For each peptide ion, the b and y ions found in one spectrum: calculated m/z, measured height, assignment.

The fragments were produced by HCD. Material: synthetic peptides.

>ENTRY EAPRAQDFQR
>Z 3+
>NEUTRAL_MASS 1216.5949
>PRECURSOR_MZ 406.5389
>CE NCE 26
m/z,rel_int,Ion
175.119,80,y1+
201.087,20,b2+
225.627,20,y3++
303.178,180,y2+
450.246,250,y3+
460.738,140,y7++
509.265,1000,y8++
544.783,50,y9++
565.273,280,y4+
693.331,30,y5+
764.369,30,y6+
//

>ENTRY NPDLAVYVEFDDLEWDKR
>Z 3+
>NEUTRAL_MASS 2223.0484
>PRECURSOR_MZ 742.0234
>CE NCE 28
m/z,rel_int,Ion
175.119,255,y1+
212.103,415,b2+
302.664,43,y4++
303.214,479,y2+
327.130,149,b3+
367.185,32,y5++
423.727,43,y6++
440.214,213,b4+
481.241,43,y7++
511.251,170,b5+
538.754,43,y8++
604.320,181,y4+
610.320,106,b6+
612.288,245,y9++
676.810,266,y10++
726.344,489,y11++
733.363,404,y5+
773.383,64,b7+
807.875,1000,y12++
846.447,128,y6+
857.410,830,y13++
892.928,787,y14++
949.470,521,y15++
961.474,170,y7+
1006.984,287,y16++
1076.501,192,y8+
1223.569,404,y9+
1352.612,192,y10+
//

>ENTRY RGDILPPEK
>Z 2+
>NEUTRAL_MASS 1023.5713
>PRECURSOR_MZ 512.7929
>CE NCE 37
m/z,rel_int,Ion
147.113,150,y1+
276.155,20,y2+
278.166,40,b5++
326.692,60,b6++
329.157,200,b3+
373.208,170,y3+
442.241,360,b4+
470.261,290,y4+
555.325,1000,b5+
652.378,30,b6+
878.473,80,b8+
//